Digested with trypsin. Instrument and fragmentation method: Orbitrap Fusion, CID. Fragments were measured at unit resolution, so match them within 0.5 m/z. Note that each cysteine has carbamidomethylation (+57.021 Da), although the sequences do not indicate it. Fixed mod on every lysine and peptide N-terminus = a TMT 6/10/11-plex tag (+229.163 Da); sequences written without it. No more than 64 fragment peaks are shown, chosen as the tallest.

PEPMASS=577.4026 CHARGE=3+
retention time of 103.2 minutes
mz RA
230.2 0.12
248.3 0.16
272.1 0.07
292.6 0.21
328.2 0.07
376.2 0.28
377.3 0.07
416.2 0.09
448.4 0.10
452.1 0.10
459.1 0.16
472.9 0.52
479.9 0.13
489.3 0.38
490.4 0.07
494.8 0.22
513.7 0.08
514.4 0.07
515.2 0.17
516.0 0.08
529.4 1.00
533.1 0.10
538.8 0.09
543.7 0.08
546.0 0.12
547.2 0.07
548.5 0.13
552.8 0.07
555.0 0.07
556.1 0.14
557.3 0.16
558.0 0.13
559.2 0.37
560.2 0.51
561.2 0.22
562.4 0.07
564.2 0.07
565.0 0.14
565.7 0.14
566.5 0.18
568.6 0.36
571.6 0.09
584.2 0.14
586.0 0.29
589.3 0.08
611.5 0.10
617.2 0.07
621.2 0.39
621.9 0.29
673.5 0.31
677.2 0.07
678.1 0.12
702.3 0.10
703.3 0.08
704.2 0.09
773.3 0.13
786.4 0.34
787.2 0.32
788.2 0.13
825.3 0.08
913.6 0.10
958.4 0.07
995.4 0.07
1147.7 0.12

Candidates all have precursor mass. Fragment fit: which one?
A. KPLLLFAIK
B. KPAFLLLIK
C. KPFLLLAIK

Best fit: C
Per candidate, the matched b and y ions number 6 for A, 6 for B and 11 for C.

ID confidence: 99%
Annotation: 328.2: y4-H2O(2+); 376.2: y1; 377.3: y1 13C; 416.2: b3(2+); 472.9: b4(2+); 489.3: y2; 490.4: y2 13C; 529.4: b5(2+); 559.2: a1; 560.2: y3; 561.2: y3 13C; 571.6: p-H2O(3+); 586.0: b6(2+); 621.2: b7(2+); 673.5: y4; 678.1: b8(2+); 786.4: y5